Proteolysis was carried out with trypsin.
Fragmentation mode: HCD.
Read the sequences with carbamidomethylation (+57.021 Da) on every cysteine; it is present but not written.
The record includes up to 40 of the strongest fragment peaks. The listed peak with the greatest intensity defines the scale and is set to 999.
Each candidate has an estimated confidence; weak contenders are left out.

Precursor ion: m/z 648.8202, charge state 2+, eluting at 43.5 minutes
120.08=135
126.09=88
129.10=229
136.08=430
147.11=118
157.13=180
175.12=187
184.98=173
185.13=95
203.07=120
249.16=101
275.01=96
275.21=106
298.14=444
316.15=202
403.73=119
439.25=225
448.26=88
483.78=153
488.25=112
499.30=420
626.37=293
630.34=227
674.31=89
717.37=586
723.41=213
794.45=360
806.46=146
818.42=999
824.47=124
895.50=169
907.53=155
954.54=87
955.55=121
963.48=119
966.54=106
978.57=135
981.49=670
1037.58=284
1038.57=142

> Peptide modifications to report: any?
No modifications to list.

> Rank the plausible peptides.
DSLYTSMPNLR - 0.99

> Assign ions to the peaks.
y7 = 818.42, y8 = 981.49, y6 = 717.37, b3-H2O = 298.14, immonium Y = 136.08, y4 = 499.30, y5 = 630.34, b3 = 316.15, y1 = 175.12, b2 = 203.07, y8-H2O = 963.48

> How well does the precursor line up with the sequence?
The m/z should be 648.8163 in theory, so the error is +6.1 ppm.

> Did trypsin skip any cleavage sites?
None present.

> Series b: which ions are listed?
b2 and b3.

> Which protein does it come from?
Adhesion G protein-coupled receptor L2 (ADGRL2, O95490), residues 1369 to 1379.